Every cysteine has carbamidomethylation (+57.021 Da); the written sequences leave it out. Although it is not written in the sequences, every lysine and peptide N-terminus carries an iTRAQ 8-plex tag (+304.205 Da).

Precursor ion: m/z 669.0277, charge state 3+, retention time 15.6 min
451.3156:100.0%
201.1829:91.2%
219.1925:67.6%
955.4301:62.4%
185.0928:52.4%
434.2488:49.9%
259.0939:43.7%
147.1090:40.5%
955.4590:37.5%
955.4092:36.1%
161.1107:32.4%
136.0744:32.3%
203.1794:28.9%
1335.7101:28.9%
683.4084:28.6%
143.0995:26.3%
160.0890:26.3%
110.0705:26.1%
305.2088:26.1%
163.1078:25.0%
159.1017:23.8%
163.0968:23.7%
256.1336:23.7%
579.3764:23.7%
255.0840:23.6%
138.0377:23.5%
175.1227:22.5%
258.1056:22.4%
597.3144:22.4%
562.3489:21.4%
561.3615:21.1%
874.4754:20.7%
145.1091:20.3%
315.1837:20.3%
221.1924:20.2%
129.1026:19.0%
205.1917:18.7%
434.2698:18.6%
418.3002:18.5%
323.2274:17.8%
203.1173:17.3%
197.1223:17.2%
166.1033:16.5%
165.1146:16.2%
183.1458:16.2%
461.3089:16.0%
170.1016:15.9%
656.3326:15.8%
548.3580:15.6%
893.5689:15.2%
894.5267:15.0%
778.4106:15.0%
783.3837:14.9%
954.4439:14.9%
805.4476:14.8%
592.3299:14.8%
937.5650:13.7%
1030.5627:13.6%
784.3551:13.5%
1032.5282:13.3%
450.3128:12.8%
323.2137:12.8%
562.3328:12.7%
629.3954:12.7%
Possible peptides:
1. EYADGDIGTSLQK (secure)
Modifications: only the fixed ones
Share of listed intensity explained: 22%
Cleavages seen: 7 of 12
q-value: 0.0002
Neutral mass: 2004.061 Da
Fragment matches: 136.0744 = imm. Y | 434.2488 = b1 | 451.3156 = y1 | 561.3615 = y2-H2O | 562.3489 = y2-NH3 | 579.3764 = y2 | 597.3144 = b2 | 783.3837 = b4 | 937.5650 = y6 | 955.4301 = b6

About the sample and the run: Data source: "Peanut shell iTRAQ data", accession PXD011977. Species of origin: Arachis hypogaea. The sample: run type: fraction series; material: shell; extract: high-pH reversed-phase peptide fraction; itraq channels: mixed treatment conditions. Peptides were generated by digestion with trypsin. Measured on TripleTOF 5600.